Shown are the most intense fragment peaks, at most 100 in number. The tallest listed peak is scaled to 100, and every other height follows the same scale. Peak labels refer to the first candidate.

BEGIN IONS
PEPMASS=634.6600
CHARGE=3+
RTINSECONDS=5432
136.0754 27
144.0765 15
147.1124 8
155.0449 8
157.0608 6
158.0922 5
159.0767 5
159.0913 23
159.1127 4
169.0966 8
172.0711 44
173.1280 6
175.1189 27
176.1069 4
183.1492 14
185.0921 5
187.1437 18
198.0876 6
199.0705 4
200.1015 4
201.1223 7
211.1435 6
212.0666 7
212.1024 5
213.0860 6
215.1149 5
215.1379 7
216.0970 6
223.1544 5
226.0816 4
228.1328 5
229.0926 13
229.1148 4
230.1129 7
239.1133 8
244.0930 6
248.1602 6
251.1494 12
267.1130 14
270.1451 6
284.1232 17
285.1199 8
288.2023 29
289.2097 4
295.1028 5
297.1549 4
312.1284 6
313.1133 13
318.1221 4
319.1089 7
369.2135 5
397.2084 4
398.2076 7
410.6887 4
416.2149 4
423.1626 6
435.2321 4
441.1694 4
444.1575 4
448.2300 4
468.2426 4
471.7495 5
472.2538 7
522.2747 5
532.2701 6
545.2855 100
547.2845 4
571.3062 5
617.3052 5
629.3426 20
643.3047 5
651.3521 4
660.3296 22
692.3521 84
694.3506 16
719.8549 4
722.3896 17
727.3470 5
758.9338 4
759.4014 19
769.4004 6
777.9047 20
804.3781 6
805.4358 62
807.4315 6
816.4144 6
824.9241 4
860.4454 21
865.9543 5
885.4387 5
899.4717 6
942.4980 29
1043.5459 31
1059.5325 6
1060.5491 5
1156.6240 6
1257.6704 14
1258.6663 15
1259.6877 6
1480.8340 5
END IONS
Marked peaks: 175.12 y1 +R, 448.23 y3 +LC[Carbamidomethyl], 545.29 y4 +P, 692.35 y5 +F, 805.44 y6 +L, 942.50 y7 +H, 471.75 y7++, 1043.55 y8 +T, 522.27 y8++, 1156.62 y9 +L, 1257.67 y10 +T, 629.34 y10++, 722.39 y12++ +SV, 172.07 b2 +NG, 229.09 b3 +G, 158.09 y1-NH3, 318.12 y2-NH3, 777.90 y13-NH3++, 155.04 b2-NH3, 212.07 b3-NH3, 312.13 b4-H2O, 313.11 b4-NH3, 441.17 b5-NH3, 144.08 a2, 159.08 int. GT, 173.13 int. VT-CO, 183.15 int. PL-CO, 187.14 int. TL-CO, 198.09 int. QS-H2O, 201.12 int. VT, 211.14 int. PL, 212.10 int. TQ-H2O, 215.14 int. TL, 216.10 int. QS, 223.15 int. HL-CO, 230.11 int. TQ, 239.11 int. TH, 251.15 int. HL, 416.21 int. TQSV, 472.25 y7++ isotope, 1258.67 y10 isotope
What it could be:
#1 NGGTQSVTLTHLFPLC[Carbamidomethyl]R picked at isotope +1: 75%
#2 NGGTQ[Deamidated]SVTLTHLFPLC[Carbamidomethyl]R: 10%
From protein: Helicase MOV-10 (MOV10, Q9HCE1); Residues: 157-173; Organism: Homo sapiens

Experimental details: The sample was obtained from Homo sapiens. Recorded for this sample: material: cultured cells; fraction: HILIC fraction 14. The sample was digested using trypsin. Fragmentation mode: HCD.